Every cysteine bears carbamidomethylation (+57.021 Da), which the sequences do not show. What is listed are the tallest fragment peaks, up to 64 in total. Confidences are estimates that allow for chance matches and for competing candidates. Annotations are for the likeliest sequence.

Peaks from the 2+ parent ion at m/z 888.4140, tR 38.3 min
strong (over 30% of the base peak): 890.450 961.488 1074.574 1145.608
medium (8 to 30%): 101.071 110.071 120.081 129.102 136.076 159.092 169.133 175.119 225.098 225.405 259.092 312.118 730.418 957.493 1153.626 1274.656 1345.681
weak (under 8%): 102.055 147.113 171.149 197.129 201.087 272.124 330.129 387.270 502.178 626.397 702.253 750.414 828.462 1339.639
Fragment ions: y1 = 175.119, y3 = 387.270, y7 = 730.418, y8 = 890.450, y9 = 961.488, y10 = 1074.574, y11 = 1145.608, y12 = 1274.656, y13 = 1345.681, b5 = 502.178, b7 = 702.253, internal-EA = 201.087, internal-EE = 259.092, internal-AEA = 272.124, internal-EEA-H2O = 312.118, internal-EEA = 330.129, imm(E) = 102.055
Shortlist:
#1 GDEEAEALACSANALVR (prob. 99%)
Calculated mass: 1774.8156 Da
Mass error: -1.2 ppm
Cleavages seen: 9 of 16
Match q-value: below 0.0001
Protein match: Solute carrier family 12 member 9 (Slc12a9, Q99MR3)
Organism: Mus musculus
Residues whose order the peaks leave open: G1-E4, S11-A14, L15-V16

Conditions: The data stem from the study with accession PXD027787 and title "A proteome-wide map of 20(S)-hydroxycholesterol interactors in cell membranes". The biological source of the sample is Mus musculus. Recorded for this sample: strain: NIH3T3; material: cell lysate; extract: biotinylated 20(S)-hydroxycholesterol probe pulldown. Digest: trypsin. Ion dissociation was performed by HCD.